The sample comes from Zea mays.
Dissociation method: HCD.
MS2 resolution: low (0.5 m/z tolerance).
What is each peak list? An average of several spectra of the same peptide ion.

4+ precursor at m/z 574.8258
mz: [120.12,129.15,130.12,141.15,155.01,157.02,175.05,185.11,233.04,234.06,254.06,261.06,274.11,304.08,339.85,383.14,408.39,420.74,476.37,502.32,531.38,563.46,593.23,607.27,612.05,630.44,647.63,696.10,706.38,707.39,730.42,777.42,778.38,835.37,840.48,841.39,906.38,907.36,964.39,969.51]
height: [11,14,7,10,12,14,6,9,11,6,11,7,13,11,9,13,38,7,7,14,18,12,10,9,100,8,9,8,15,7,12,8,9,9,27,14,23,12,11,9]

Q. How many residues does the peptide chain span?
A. The peptide is 21 residues long.

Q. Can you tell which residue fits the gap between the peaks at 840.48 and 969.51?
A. Difference 129.03, in line with glutamate (E) (residue mass 129.04).

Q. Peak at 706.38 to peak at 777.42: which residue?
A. The gap amounts to 71.04; the matching residue is alanine (A) at residue mass 71.04.

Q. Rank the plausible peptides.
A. GVLHWIAEPAPGVEPLKVEVR
Estimated probability: 0.99

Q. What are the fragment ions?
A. b2 (157.02); y1 (175.05); y2 (274.11); y11^3 (408.39); y7^2 (420.74); y4 or b9^2 (502.32); y10^2 (563.46); b5 (593.23); y11^2 (612.05); y5 (630.44); y12^2 (647.63); y13^2 (696.10); b6 (706.38); b6+i (707.39); b7 (777.42); y7 (840.48); y7+i (841.39); b8 (906.38); b8+i (907.36); y8 (969.51)

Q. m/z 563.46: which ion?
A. The peak at m/z 563.46 is the ion y10^2, which here means the last 10 residues (GVEPLKVEVR), charge 2+.

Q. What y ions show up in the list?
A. y1, y2, y5, y7, y8, y10, y11, y12 and y13.

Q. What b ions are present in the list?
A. b2, b5, b6, b7 and b8.